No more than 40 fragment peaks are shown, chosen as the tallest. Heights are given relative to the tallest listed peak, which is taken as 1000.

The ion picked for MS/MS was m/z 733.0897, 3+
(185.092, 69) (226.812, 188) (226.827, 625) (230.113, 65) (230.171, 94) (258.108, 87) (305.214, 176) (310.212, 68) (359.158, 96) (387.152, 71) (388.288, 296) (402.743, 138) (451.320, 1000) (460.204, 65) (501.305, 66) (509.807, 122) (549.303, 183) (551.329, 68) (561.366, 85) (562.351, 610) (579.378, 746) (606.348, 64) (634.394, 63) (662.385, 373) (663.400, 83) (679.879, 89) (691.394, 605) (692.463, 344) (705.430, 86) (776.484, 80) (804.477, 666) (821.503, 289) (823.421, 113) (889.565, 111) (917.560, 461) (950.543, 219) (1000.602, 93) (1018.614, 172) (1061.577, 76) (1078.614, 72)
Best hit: K(tmtpro)EELLTTQEELQK(tmtpro) [98%]
Calculated mass: 2196.2499 Da | Error: -1.2 ppm | Backbone bonds with an ion: 11 of 12 | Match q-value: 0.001 | Order taken from the database: K1-E2
Labelled peaks:
(185.092, 69)[n/a] (226.812, 188)[n/a] (226.827, 625)[n/a] (230.113, 65)[internal TQ] (230.171, 94)[n/a] (258.108, 87)[internal QE] (305.214, 176)[intact tag] (310.212, 68)[n/a] (359.158, 96)[internal TQE] (387.152, 71)[internal QEE] (388.288, 296)[n/a] (402.743, 138)[b4++] (451.320, 1000)[y1] (460.204, 65)[internal TTQE] (501.305, 66)[n/a] (509.807, 122)[b6++] (549.303, 183)[n/a] (551.329, 68)[b7-H2O++] (561.366, 85)[y2-H2O] (562.351, 610)[b2] (579.378, 746)[y2] (606.348, 64)[n/a] (634.394, 63)[n/a] (662.385, 373)[n/a] (663.400, 83)[a3] (679.879, 89)[b9-H2O++] (691.394, 605)[b3] (692.463, 344)[y3] (705.430, 86)[n/a] (776.484, 80)[a4] (804.477, 666)[b4] (821.503, 289)[y4] (823.421, 113)[n/a] (889.565, 111)[a5] (917.560, 461)[b5] (950.543, 219)[y5] (1000.602, 93)[b6-H2O] (1018.614, 172)[b6] (1061.577, 76)[y6-NH3] (1078.614, 72)[y6]

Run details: Protease for the digest: trypsin. Spectra were acquired on Orbitrap Fusion Lumos.